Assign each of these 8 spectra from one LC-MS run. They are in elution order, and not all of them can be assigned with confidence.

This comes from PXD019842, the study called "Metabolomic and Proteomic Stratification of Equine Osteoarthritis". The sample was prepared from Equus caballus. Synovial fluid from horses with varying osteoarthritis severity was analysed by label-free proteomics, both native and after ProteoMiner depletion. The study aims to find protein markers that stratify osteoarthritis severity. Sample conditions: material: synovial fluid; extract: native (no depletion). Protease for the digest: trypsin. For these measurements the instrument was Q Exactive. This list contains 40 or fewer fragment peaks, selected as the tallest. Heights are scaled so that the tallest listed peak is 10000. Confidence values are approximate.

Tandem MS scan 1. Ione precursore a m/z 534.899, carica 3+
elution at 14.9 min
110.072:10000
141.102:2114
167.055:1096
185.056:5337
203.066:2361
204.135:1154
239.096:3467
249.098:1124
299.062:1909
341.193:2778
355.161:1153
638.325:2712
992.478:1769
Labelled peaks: 341.193 y2 +H[Carbamidomethyl]K, 638.325 y5 +PAE, 992.478 y8 +PQE, 203.066 a2, 355.161 int PQE, 110.072 H immonium
Peptide call: DDNEHPQEPAEH[Carbamidomethyl]K
Confidence: outside chance, 25%
Next best: DDNEHPQEPAEHK[Carbamidomethyl] (outside chance, 15%)
Observed mass: 1601.675 Da

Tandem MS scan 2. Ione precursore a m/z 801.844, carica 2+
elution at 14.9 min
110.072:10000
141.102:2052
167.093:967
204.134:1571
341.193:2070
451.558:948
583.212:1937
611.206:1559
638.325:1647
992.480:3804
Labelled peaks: 341.193 y2 +H[Carbamidomethyl]K, 638.325 y5 +PAE, 992.480 y8 +PQE, 611.206 b5, 583.212 a5, 110.072 H immonium
Peptide call: DDNEHPQEPAEH[Carbamidomethyl]K
Confidence: outside chance, 20%
Next best: DDNEHPQEPAEHK[Carbamidomethyl] (outside chance, 20%)
Observed mass: 1601.673 Da

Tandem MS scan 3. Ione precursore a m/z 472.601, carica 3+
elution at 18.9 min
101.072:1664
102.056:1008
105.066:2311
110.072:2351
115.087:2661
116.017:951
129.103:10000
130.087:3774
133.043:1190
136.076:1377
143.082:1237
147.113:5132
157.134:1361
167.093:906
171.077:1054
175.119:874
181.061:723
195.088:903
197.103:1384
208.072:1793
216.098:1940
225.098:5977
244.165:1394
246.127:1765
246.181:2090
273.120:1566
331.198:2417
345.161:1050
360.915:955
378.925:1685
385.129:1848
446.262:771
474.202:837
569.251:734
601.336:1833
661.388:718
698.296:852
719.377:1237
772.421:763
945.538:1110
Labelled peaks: 147.113 y1 +K, 331.198 y3 +PS, 661.388 y6 +TTK, 945.538 y9 +GVQ, 143.082 b2 +AA, 129.103 y1-H2O, 130.087 y1-NH3, 772.421 y7-NH3, 115.087 a2, 273.120 int SQG, 101.072 Q immonium
Peptide call: AAISQGVQTTKPSK
Confidence: probable, 90%
From protein: Immmunoglobulin lambda light chain variable region (IGL, A0A0A1E6L5); Observed mass: 1414.781 Da

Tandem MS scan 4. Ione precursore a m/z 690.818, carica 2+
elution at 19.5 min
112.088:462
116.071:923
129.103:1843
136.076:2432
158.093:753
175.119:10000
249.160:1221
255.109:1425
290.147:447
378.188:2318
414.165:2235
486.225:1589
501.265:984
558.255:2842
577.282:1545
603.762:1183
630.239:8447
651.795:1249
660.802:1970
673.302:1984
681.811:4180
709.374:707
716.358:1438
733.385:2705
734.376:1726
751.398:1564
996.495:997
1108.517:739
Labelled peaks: 175.119 y1 +R, 290.147 y2 +D, 751.398 y6, 414.165 b3 +YID[Cation:Na], 630.239 b5 +TD, 603.762 b10++, 158.093 y1-NH3, 733.385 y6-H2O, 734.376 y6-NH3, 249.160 a2, 681.811 parent-H2O++, 577.282 int PAHRD, 112.088 R-NH3 immonium, 136.076 Y immonium
Peptide call: YIDTDPAHRDR with a sodium ion in place of a proton (+21.982 Da); the site is not settled
Confidence: uncertain, 40%
Observed mass: 1379.621 Da

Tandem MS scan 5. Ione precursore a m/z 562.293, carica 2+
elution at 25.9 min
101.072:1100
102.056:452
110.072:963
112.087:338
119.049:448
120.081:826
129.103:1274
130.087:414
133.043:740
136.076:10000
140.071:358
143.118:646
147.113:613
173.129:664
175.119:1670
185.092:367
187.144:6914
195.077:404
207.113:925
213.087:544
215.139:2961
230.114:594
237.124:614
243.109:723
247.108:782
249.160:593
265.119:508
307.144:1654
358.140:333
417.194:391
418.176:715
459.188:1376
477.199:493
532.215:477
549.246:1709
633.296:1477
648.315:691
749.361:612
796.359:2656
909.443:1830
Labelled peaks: 175.119 y1 +R, 633.296 y5, 796.359 y6 +Y, 909.443 y7 +I, 215.139 b2 +TL, 187.144 a2, 237.124 int YT-CO, 247.108 int YT-H2O, 265.119 int YT, 102.056 E immonium, 112.087 R-NH3 immonium, 136.076 Y immonium
Peptide call: TLIYTNNER
Confidence: favoured, 75%
Observed mass: 1122.571 Da

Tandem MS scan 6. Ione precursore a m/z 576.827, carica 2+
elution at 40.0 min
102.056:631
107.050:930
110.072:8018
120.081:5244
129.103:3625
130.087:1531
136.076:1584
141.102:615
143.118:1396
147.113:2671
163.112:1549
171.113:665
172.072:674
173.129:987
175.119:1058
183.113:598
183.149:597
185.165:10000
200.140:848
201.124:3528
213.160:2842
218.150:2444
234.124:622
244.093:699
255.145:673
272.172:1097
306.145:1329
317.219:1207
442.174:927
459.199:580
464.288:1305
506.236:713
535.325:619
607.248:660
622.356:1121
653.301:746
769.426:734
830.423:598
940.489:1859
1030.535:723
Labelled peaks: 147.113 y1 +K, 218.150 y2 +A, 317.219 y3 +V, 464.288 y4 +F, 535.325 y5 +A, 622.356 y6 +S, 769.426 y7 +F, 940.489 y9 +GN, 213.160 b2 +VL, 129.103 y1-H2O, 130.087 y1-NH3, 200.140 y2-H2O, 201.124 y2-NH3, 185.165 a2, 143.118 int LG-CO, 171.113 int LG, 172.072 int GN, 306.145 int FSA, 120.081 F immonium
Peptide call: VLGNFSAFVAK
Confidence: secure, 99%
From protein: Albumin (ALB, P35747); Observed mass: 1151.639 Da

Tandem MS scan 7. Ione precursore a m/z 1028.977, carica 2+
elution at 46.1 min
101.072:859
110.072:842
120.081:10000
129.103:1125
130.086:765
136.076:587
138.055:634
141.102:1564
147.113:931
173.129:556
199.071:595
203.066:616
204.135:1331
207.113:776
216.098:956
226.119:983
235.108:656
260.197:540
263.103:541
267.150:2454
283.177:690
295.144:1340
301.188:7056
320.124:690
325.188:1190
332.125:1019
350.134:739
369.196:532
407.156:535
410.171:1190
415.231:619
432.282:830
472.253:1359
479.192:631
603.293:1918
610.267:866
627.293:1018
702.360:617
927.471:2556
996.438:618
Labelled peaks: no assignments
Peptide call: no peptide assigned
Observed mass: 2055.939 Da

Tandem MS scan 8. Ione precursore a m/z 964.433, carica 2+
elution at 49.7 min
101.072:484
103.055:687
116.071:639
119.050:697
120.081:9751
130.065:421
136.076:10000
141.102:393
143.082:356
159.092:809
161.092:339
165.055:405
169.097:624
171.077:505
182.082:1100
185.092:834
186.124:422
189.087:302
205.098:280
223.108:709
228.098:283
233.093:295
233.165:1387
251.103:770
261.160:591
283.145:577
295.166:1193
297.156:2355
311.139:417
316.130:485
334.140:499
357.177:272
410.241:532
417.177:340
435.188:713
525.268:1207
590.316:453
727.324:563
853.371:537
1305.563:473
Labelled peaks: 182.082 y1 +Y, 295.166 y2 +L, 251.103 b2 +YS, 233.093 b2-H2O, 334.140 b3-H2O, 435.188 b4-H2O, 1305.563 b13-H2O, 223.108 a2, 141.102 int PA-CO, 161.092 int ST-CO, 169.097 int PA, 171.077 int ST-H2O, 189.087 int ST, 233.165 int FL-CO, 261.160 int FL, 283.145 int YF-CO, 297.156 int PAQ, 311.139 int YF, 357.177 int QLD, 410.241 int PAQL, 525.268 int PAQLD, 101.072 Q immonium, 120.081 F immonium, 136.076 Y immonium
Peptide call: YSTTPAQLDSDGSYFLY
Confidence: uncertain, 60%
Observed mass: 1926.851 Da